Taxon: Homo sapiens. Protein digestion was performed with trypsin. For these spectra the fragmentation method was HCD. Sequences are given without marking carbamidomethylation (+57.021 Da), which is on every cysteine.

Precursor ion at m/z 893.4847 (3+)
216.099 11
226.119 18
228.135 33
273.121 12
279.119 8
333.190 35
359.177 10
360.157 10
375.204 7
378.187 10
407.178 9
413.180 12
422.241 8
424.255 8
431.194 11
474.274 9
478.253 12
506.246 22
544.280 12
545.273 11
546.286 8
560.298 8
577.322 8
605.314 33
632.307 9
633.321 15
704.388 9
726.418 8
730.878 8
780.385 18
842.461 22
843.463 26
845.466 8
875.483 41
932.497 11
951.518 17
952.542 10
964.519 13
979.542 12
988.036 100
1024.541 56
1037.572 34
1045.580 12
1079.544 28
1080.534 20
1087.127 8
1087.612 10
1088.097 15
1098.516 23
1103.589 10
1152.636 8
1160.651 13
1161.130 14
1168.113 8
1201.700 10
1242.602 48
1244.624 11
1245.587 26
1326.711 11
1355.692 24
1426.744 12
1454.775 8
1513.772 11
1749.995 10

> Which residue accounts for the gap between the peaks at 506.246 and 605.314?
The peaks are 99.068 apart, matching valine (V) with residue mass 99.068.

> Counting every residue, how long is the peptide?
Number of residues: 26.

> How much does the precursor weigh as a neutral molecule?
2677.432 Da, which is the difference m/z − 1.00728 multiplied by 3.

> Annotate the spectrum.
216.099	y4-NH3++
226.119	PQ internal
228.135	b3
279.119	MF internal
333.190	y3
359.177	b4
378.187	VMF internal
422.241	VPQP internal
424.255	VVPQ internal
431.194	y4-NH3
478.253	a5
506.246	b5
545.273	y5
577.322	a6
605.314	b6
632.307	y6
704.388	b7
875.483	y17++
979.542	y19-NH3++
988.036	y19++
1024.541	y10
1037.572	y20++
1087.127	y21++
1152.636	y11
1160.651	y22++
1326.711	y13
1454.775	y14

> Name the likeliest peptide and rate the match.
GAVMFVVPQPVVQSSKPPVVSPN(+0.98)GTR
How sure: firm

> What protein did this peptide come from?
Krueppel-like factor 10 (KLF10, Q13118), residues 315 to 340.

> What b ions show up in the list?
b3, b4, b5, b6 and b7.

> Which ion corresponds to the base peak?
It is y19++ at m/z 988.036: the last 19 residues (PQPVVQSSKPPVVSPNGTR), charge 2+.